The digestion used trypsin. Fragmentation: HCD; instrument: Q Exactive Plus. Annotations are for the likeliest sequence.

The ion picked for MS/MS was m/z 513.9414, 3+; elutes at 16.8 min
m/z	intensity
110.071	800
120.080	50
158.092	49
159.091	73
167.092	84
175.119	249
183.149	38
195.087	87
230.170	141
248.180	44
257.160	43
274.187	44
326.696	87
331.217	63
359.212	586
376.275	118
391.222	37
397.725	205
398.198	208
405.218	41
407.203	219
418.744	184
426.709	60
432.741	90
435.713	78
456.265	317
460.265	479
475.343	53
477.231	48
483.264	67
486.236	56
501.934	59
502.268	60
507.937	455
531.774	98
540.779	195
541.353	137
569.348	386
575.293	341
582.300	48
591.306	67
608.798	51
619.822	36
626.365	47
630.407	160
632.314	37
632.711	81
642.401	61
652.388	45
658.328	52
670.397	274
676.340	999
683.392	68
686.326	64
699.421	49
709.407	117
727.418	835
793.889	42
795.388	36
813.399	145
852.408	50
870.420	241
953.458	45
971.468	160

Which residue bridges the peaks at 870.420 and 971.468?
The spacing of 101.048 matches threonine (T), whose residue mass is 101.048.

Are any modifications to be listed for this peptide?
Yes. To report: a TMT 6/10/11-plex tag on the N-terminus.

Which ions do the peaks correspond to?
175.119	y1
274.187	y2
460.265	y3
575.293	y4
676.340	y5
813.399	y6
407.203	y6++
870.420	y7
435.713	y7++
971.468	y8
486.236	y8++
591.306	y10++
359.212	b1
456.265	b2
569.348	b3
670.397	b4
727.418	b5
432.741	b6++
483.264	b7++
540.779	b8++
158.092	y1-NH3
257.160	y2-NH3
658.328	y5-H2O
795.388	y6-H2O
398.198	y6-H2O++
852.408	y7-H2O
426.709	y7-H2O++
953.458	y8-H2O
477.231	y8-H2O++
582.300	y10-H2O++
652.388	b4-H2O
709.407	b5-H2O
531.774	b8-H2O++
331.217	a1
541.353	a3
642.401	a4
699.421	a5
507.937	p-H2O+++
167.092	internal-GH-CO
195.087	internal-GH
110.071	imm(H)
159.091	imm(W)
230.170	intact tag

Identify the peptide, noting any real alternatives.
1. [+229.1629]-EPLTGHTDWVR - 99%

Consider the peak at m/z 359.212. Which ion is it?
mz=359.212; ion=b1; description=the first residue (E), charge 1+